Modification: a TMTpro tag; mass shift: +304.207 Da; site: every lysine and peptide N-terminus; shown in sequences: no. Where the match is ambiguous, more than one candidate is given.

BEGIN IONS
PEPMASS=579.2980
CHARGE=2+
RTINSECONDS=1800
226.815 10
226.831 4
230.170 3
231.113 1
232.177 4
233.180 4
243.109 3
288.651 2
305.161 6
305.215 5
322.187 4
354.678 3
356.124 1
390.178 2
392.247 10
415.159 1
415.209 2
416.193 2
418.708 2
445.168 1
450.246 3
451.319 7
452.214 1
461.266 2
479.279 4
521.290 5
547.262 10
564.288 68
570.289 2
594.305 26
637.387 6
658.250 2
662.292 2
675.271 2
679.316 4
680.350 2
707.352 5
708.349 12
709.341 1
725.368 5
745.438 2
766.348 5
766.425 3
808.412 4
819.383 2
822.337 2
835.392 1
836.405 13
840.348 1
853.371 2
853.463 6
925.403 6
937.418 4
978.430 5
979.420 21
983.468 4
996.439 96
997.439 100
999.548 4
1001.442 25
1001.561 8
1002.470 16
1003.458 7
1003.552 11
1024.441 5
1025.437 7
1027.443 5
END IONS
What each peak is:
322.187: y(2) +FR
450.246: y(3) +Q
564.288: y(4) +N
679.316: y(5) +D
766.348: y(6) +S
392.247: b(1) +S
479.279: b(2) +S
594.305: b(3) +D
708.349: b(4) +N
836.405: b(5) +Q
983.468: b(6) +F
305.161: y(2)-NH3
547.262: y(4)-NH3
662.292: y(5)-NH3
461.266: b(2)-H2O
819.383: b(5)-NH3
680.350: a(4)
808.412: a(5)
570.289: p-H2O++
390.178: NQF internal
445.168: SDNQ internal
305.215: tag ion
First choice: SSDNQFR
How sure: high, 99%
Modifications: only the fixed ones; Monoisotopic mass: 1156.5797 Da; Mass error: +1.5 ppm; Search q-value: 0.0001; Measured neutral mass: 1156.581 Da; Stretches of unproven order: none

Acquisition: Enzymatic digestion was performed using trypsin. The mass spectrometer used for acquisition was Orbitrap Fusion Lumos.